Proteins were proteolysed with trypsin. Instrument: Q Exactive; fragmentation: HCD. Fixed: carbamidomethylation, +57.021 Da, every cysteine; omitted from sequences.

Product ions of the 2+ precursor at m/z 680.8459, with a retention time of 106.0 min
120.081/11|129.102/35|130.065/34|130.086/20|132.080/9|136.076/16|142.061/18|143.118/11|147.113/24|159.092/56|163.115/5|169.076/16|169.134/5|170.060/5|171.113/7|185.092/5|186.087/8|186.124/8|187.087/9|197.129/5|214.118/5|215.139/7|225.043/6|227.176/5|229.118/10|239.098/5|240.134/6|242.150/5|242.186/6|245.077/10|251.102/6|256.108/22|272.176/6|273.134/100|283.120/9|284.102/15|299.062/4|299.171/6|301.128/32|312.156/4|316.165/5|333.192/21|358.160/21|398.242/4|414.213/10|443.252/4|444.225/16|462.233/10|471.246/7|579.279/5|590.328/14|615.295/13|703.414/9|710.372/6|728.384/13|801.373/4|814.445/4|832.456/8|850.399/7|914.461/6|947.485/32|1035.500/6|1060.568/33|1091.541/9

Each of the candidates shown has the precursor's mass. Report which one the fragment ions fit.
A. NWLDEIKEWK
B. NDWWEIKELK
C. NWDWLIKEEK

Answer: A

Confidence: 0.99
Assigned peaks: 273.134 is a2, 159.092 is imm. W, 129.102 is y1-H2O, 1060.568 is y8, 301.128 is b2, 947.485 is y7, 147.113 is y1, 358.160 is LDE internal, 333.192 is y2, 130.086 is y1-NH3, 444.225 is y3-H2O, 284.102 is b2-NH3, 590.328 is y4, 229.118 is LD internal, 245.077 is DE internal, 462.233 is y3, 414.213 is b3, 283.120 is b2-H2O, 703.414 is y5, 832.456 is y6, 471.246 is LDEI internal, 242.186 is IK internal, 316.165 is y2-NH3, 814.445 is y6-H2O